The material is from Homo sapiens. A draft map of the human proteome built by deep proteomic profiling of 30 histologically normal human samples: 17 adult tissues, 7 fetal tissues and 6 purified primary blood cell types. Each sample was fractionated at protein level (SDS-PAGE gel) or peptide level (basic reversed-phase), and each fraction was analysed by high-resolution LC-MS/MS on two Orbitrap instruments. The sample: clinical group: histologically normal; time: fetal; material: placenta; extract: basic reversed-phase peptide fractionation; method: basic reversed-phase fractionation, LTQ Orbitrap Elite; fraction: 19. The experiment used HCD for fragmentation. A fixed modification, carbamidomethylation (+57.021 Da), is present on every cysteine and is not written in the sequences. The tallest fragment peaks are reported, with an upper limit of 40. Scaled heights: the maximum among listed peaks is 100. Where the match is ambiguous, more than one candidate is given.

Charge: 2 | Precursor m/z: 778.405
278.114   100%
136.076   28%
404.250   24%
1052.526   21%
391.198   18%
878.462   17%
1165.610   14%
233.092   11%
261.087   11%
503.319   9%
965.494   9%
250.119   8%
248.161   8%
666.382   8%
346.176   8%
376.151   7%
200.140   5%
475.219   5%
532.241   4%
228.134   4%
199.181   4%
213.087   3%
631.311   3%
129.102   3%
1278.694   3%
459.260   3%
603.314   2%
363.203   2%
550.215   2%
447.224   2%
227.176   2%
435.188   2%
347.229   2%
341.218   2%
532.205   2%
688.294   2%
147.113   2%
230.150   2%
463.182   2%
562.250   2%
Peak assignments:
147.113 y1 +K
248.161 y2 +T
347.229 y3 +V
404.250 y4 +G
503.319 y5 +V
666.382 y6 +Y
878.462 y8 +PD
965.494 y9 +S
1052.526 y10 +S
1165.610 y11 +L
1278.694 y12 +I
278.114 b2 +YN
391.198 b3 +I
129.102 y1-H2O
230.150 y2-H2O
261.087 b2-NH3
250.119 a2
363.203 a3
199.181 internal-IL-CO
200.140 internal-NI-CO
213.087 internal-PD
227.176 internal-IL
228.134 internal-NI
341.218 internal-NIL
376.151 internal-PDY
435.188 internal-DYVG
463.182 internal-SPDY
475.219 internal-PDYV
532.241 internal-PDYVG
631.311 internal-PDYVGV
136.076 imm(Y)
Interpretation: YNILSSPDYVGVTK, 99%
Modifications: none
Molecular formula: C71H110N16O23
Calculated monoisotopic mass: 1554.7930 Da
Matched intensity: 91%
Backbone bonds with an ion: 11 of 13
Protein: Laminin subunit alpha-2 (LAMA2, P24043)
Species: Homo sapiens